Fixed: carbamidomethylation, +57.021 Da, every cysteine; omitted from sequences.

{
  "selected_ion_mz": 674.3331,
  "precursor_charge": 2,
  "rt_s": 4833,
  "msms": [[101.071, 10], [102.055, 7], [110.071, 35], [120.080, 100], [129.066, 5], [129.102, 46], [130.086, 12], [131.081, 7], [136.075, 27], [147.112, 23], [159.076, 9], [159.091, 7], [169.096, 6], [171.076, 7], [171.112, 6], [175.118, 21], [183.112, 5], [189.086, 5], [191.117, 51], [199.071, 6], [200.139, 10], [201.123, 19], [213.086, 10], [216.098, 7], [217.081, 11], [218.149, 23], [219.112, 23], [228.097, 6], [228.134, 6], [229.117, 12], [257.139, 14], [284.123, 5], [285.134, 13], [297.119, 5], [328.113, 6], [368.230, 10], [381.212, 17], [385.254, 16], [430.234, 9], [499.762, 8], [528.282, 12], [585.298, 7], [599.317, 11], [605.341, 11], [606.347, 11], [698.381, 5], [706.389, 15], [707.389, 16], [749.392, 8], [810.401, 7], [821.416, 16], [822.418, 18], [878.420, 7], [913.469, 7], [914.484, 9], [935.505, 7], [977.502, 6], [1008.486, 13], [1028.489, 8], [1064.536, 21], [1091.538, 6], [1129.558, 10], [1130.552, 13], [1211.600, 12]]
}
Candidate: AFTDSQVAFYAK (99%)
Chemical formula: C63H90N14O19
Calculated monoisotopic mass: 1346.6507 Da
Mass error: +0.7 ppm
Bonds covered: 9 of 11
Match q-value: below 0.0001
From protein: C1QL (MEDL_22425, A0A8S3RNI4)
Organism: Mytilus edulis
Fragment matches: 147.112 -> y1, 218.149 -> y2, 381.212 -> y3, 528.282 -> y4, 599.317 -> y5, 698.381 -> y6, 913.469 -> y8, 1028.489 -> y9, 1129.558 -> y10, 219.112 -> b2, 129.102 -> y1-18, 130.086 -> y1-17, 200.139 -> y2-18, 201.123 -> y2-17, 191.117 -> a2, 101.071 -> Q immonium, 120.080 -> F immonium, 136.075 -> Y immonium, 1130.552 -> y10 M+1

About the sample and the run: This sample is of Mytilus edulis origin. Sample conditions: material: digestive gland mitochondria; extract: phosphoprotein enrichment; treatment: hypoxia-reoxygenation (10 min anoxia, 15 min reoxygenation). The peptides result from digestion with trypsin. The data come from Q Exactive.